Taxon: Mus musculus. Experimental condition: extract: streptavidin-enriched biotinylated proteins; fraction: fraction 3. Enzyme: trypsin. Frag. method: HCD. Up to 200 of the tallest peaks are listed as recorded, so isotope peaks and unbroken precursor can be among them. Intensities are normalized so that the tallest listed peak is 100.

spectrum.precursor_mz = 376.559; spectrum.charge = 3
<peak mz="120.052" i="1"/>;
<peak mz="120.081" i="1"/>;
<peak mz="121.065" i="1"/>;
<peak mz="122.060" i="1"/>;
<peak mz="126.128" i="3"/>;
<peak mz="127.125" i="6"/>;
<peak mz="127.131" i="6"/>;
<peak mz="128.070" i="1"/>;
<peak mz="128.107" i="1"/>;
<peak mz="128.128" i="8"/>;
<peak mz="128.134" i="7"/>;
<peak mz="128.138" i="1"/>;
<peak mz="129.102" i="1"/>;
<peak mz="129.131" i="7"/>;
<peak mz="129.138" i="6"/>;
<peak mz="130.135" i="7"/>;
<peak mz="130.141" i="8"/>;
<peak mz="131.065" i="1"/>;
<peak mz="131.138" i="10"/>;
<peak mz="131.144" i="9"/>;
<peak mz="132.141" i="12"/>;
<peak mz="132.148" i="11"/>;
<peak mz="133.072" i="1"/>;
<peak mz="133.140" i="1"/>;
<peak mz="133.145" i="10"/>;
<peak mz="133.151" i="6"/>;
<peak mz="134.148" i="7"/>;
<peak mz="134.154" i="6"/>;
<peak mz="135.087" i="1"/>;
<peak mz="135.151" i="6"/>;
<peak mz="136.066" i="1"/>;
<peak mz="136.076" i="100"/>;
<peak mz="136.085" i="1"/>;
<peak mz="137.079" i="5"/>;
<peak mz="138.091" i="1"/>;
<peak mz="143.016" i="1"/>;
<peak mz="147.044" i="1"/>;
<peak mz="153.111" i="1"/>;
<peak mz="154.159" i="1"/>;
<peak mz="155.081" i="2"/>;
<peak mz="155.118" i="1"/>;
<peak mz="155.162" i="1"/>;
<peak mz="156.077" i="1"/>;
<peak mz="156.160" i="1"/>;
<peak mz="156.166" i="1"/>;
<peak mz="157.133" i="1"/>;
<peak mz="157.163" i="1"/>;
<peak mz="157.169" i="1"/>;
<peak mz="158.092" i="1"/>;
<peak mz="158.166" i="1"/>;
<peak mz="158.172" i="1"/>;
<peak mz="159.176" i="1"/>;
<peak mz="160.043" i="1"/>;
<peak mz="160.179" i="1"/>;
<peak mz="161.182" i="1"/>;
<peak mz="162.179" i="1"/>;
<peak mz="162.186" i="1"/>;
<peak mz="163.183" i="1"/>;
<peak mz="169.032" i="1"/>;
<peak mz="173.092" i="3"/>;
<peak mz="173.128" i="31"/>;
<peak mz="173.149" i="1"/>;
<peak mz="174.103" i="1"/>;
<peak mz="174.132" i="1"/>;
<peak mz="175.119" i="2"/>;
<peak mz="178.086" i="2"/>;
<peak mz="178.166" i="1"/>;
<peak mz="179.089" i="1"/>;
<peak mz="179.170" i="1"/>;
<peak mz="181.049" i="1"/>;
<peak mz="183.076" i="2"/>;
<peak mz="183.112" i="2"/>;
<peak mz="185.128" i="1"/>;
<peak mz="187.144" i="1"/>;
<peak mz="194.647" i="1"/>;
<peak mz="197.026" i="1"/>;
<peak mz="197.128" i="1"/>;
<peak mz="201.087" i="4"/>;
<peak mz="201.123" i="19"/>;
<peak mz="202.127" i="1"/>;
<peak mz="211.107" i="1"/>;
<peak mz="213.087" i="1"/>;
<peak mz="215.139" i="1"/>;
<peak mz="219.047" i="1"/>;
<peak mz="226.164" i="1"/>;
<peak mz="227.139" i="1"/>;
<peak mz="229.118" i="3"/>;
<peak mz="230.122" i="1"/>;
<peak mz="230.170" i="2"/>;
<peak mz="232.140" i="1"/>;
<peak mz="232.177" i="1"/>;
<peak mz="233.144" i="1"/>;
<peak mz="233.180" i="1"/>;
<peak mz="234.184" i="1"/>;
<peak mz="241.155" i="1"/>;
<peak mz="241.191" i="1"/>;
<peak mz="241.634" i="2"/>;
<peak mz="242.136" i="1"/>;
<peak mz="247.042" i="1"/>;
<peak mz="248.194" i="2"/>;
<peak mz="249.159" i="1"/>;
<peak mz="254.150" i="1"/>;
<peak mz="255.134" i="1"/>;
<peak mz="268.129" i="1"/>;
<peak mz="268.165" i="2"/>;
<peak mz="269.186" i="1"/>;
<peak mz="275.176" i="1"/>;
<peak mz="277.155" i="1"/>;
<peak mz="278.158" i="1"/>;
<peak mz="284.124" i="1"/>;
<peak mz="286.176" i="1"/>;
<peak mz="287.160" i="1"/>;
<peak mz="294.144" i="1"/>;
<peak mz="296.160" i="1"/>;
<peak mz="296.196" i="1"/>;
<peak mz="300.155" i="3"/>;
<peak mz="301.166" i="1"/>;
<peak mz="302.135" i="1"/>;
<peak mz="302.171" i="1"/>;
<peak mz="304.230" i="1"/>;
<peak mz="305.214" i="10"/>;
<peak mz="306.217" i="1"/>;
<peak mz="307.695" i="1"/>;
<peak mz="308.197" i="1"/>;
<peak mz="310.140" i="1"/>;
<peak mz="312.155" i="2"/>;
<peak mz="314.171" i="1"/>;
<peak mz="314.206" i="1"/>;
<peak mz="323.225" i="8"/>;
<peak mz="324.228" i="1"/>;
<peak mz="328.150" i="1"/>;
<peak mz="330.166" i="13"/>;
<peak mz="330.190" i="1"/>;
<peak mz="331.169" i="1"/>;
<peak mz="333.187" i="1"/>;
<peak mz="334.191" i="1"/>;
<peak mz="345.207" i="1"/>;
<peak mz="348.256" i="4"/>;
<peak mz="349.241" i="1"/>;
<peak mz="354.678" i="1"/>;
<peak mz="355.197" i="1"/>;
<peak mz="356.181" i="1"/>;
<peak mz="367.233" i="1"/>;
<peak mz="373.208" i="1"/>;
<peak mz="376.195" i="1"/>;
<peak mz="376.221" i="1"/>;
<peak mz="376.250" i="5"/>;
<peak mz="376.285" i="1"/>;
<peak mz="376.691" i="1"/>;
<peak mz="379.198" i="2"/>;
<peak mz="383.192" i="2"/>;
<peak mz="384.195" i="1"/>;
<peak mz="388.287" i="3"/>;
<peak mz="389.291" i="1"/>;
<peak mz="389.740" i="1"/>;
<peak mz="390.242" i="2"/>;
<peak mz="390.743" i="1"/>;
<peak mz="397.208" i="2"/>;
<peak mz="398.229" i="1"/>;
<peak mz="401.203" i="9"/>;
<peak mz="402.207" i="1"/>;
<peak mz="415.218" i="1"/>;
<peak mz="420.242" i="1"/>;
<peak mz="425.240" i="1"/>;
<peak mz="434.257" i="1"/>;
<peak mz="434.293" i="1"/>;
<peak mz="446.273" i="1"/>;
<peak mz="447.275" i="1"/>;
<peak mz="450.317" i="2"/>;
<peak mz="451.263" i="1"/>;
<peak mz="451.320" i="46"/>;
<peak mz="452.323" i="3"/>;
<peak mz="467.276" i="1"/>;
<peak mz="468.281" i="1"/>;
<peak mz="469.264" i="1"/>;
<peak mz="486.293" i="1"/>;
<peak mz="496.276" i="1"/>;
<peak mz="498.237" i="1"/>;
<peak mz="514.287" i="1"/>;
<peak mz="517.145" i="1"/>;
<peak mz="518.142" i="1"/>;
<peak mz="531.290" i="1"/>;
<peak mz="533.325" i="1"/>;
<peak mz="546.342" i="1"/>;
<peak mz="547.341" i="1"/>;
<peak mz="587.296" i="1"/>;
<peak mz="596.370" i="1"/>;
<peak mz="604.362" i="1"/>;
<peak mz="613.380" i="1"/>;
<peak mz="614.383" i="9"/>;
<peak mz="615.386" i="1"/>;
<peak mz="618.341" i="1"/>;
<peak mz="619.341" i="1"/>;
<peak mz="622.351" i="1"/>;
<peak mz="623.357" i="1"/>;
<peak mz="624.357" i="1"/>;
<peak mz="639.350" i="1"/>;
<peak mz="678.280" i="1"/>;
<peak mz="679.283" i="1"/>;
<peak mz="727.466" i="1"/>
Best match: TVEALYK(tmtpro) (prob. 0.95)
Monoisotopic mass: 1126.6559 Da; Matched intensity: 78%; Backbone bonds with an ion: 5 of 6; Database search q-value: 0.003; From protein: Solute carrier family 25 member 3 (Slc25a3, Q8VEM8); Position in protein: 236-242; Protein's organism: Mus musculus; Precursor neutral mass: 1126.655 Da; Order not shown by the fragments: T1-V2
Peaks accounted for:
ion	m/z
immonium Y	136.08
y1	451.32
a2	173.13
b2	201.12
b3	330.17
reporter ion	132.14
reporter ion	132.15
tag ion	305.21
reporter ion	133.15
reporter ion	131.14
reporter ion	131.14
y2	614.38
b4	401.20
reporter ion	130.14
reporter ion	128.13
reporter ion	128.13
reporter ion	130.14
reporter ion	134.15
reporter ion	129.13
reporter ion	135.15
reporter ion	133.15
reporter ion	127.13
reporter ion	127.13
reporter ion	129.14
reporter ion	134.15
immonium Y+i	137.08
int EA	201.09
y1+i	452.32
reporter ion	126.13
int VEA	300.16
int EA-CO	173.09
int VE	229.12
b4-H2O	383.19
b3-H2O	312.16
int EA-H2O	183.08
b2-H2O	183.11
b5-H2O	496.28
a4	373.21
y2²⁺	307.70
y2+i	615.39
b2+i	202.13
b3+i	331.17
int AL-CO	157.13
a2+i	174.13
b4+i	402.21
y1-NH3	434.29
int EAL-H2O	296.16
int EAL	314.17
a5	486.29
int LY	277.16
b5	514.29
a3	302.17
int VE+i	230.12
tag ion+i	306.22
int LY-CO	249.16
int AL	185.13
y3	727.47
int VE-H2O	211.11
y1²⁺	226.16
reporter ion	128.14
y2²⁺+i	308.20
y2-H2O	596.37
b4-H2O+i	384.20
reporter ion	133.14